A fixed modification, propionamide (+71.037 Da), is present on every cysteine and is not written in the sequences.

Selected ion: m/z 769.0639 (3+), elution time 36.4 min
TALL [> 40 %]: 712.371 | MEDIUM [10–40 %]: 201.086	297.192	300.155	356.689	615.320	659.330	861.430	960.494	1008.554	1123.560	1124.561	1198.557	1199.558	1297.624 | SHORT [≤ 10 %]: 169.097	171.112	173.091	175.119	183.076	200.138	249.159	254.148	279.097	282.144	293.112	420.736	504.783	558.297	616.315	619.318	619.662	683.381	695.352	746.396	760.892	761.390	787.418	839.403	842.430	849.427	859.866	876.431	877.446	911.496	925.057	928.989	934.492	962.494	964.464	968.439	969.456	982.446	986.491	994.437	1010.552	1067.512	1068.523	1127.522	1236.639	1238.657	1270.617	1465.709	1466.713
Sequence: GLYDGPVHEVMVPAKPGSGAPAR - near certain
Elemental formula: C102H161N29O30S
Intensity explained: 58%
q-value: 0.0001
Taxon: Homo sapiens
Neutral mass: 2304.170 Da
Order taken from the database: G1-L2, G5-H8, S18-A22
Marked peaks: y1+ +R = 175.119; y6+ = 558.297; y7+ +G = 615.320; y8+ +P = 712.371; y8++ = 356.689; y9++ +K = 420.736; y10+ +A = 911.496; y11+ +P = 1008.554; y11++ = 504.783; y13+ +MV = 1238.657; y19++ = 928.989; y20++ +D = 986.491; b2+ +GL = 171.112; b8+ = 839.403; b9+ +E = 968.439; b10+ +V = 1067.512; b11+ +M = 1198.557; b12+ +V = 1297.624; b14+ +PA = 1465.709; y8-NH3+ = 695.352; int. PA = 169.097; int. AK = 200.138; int. GPV = 254.148; int. YD = 279.097; int. PAK = 297.192; b10+ isotope = 1068.523; b11+ isotope = 1199.558; b14+ isotope = 1466.713
Probably co-isolated: EAVLYVDSQEAALK [z=2] - b2+ = 201.086; b3+ = 300.155; y7+ = 746.396; y8+ = 861.430; y9+ = 960.494; y10+ = 1123.560; y11+ = 1236.639

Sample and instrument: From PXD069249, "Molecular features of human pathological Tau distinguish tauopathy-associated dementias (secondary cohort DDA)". Taxonomy: Homo sapiens. Cleavage enzyme: trypsin. Precursors were fragmented using HCD; instrument: Q Exactive HF.